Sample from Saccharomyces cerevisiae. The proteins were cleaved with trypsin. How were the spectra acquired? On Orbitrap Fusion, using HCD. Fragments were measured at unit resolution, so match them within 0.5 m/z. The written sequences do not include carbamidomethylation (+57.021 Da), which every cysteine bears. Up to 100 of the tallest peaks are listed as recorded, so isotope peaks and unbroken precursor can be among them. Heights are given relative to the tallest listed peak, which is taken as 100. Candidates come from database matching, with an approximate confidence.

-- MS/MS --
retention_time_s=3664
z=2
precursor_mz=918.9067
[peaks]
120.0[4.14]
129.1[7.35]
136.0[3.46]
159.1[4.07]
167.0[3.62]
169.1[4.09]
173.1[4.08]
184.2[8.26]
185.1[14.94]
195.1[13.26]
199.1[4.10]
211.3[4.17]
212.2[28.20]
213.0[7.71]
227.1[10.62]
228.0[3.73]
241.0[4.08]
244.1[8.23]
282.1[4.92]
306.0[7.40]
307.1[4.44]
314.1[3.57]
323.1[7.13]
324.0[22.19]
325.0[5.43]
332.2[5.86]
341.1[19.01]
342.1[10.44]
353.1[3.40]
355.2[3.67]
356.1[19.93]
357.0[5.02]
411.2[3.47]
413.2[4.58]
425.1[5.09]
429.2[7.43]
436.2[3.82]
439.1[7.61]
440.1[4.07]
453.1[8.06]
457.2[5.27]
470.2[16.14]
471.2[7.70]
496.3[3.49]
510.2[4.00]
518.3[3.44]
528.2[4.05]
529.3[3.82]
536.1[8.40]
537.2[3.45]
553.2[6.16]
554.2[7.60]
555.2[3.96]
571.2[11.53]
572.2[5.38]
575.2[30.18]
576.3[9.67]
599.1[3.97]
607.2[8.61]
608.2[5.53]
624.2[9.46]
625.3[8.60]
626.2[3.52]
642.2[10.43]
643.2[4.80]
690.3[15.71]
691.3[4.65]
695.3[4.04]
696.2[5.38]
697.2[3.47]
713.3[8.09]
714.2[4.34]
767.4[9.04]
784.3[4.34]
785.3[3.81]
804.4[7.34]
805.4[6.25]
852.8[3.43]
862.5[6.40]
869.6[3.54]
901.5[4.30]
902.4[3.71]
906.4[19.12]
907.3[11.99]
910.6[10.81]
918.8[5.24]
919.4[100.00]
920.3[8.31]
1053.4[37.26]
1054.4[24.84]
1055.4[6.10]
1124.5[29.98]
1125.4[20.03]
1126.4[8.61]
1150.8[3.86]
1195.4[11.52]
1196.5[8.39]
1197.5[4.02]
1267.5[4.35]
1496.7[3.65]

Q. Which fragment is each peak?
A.
y1 +R(+10.01)	185.1
y2 +F	332.2
y3 +W	518.3
y4 +G	575.2
y5 +D	690.3
y6 +D	805.4
y7 +T	906.4
y8 +F	1053.4
y9 +A	1124.5
y10 +A	1195.4
y13 +ETA	1496.7
b2 +NP	212.2
b3 +E	341.1
b4 +E	470.2
b5 +T	571.2
b6 +A	642.2
b7 +A	713.3
b8 +A	784.3
b2-NH3	195.1
b3-H2O	323.1
b3-NH3	324.0
b4-NH3	453.1
b5-H2O	553.2
b5-NH3	554.2
b6-H2O	624.2
b7-H2O	695.3
b7-NH3	696.2
b8-NH3	767.4
a2	184.2
immonium F	120.0
immonium W	159.1
b5 isotope	572.2
y4 isotope	576.3
b6 isotope	643.2
y5 isotope	691.3
b7 isotope	714.2
y7 isotope	907.3
y8 isotope	1054.4
y9 isotope	1125.4
y10 isotope	1196.5

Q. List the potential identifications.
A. {"NPEETAAAFTDDGWFR(+10.01)": "very high, 99%"}